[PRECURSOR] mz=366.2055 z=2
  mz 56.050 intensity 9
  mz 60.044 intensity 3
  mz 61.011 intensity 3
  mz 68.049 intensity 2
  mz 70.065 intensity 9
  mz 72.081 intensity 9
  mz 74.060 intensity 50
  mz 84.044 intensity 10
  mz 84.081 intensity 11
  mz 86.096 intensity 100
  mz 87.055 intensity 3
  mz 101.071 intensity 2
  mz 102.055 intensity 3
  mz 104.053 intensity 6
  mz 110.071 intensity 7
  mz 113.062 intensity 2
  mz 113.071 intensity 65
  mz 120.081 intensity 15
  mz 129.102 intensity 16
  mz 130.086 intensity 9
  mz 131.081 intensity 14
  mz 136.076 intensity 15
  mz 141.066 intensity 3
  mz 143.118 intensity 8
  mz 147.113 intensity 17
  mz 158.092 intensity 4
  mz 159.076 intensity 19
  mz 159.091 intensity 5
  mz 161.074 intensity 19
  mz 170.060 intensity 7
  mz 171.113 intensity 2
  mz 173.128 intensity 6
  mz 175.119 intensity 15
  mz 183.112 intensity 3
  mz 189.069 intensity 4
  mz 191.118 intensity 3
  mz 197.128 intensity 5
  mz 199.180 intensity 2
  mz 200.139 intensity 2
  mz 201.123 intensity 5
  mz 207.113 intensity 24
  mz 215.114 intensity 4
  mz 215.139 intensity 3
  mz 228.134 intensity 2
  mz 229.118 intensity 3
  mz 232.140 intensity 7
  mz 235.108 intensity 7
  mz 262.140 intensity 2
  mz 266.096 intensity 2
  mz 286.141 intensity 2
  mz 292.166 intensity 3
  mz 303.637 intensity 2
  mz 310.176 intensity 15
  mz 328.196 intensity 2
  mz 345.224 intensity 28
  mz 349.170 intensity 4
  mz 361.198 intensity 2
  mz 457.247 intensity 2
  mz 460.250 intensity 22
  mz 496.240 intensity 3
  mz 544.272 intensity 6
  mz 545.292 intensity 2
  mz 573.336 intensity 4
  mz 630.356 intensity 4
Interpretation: TGLDIGR (very high)
Modified residues: none
Formula: C30H54N10O11
Calculated monoisotopic mass: 730.3974 Da
Precursor mass error: -1.2 ppm
Protein match: Mitochondrial transcription rescue factor 1 (MTRES1, Q9P0P8)
Position in protein: 150-156
Taxon: Homo sapiens
Observed mass: 730.396 Da
Assigned peaks:
a_1: 74.06
immonium L/I: 86.10
a_2: 131.08
b_2-H2O: 141.07
int. GL-CO: 143.12
y_1-NH3: 158.09
b_2: 159.08
int. GL: 171.11
y_1: 175.12
int. LD-CO: 201.12
y_2-NH3: 215.11
int. LD: 229.12
y_2: 232.14
int. GLD: 286.14
y_3-NH3: 328.20
y_3: 345.22
y_4: 460.25
y_5: 573.34
y_6: 630.36

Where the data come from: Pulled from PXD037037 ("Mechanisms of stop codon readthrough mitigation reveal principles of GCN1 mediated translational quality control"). Organisms in this study: Caenorhabditis elegans and Homo sapiens. Worm lysates were used for GFP-Trap or UV-crosslinked biotinylated-probe mRNA pull-down. Bound proteins were digested on-bead with the iST kit (trypsin) and measured label-free on a Q Exactive HF. The proteins underwent trypsin digestion. Tandem mass spectra were obtained on Q Exactive HF by means of HCD fragmentation.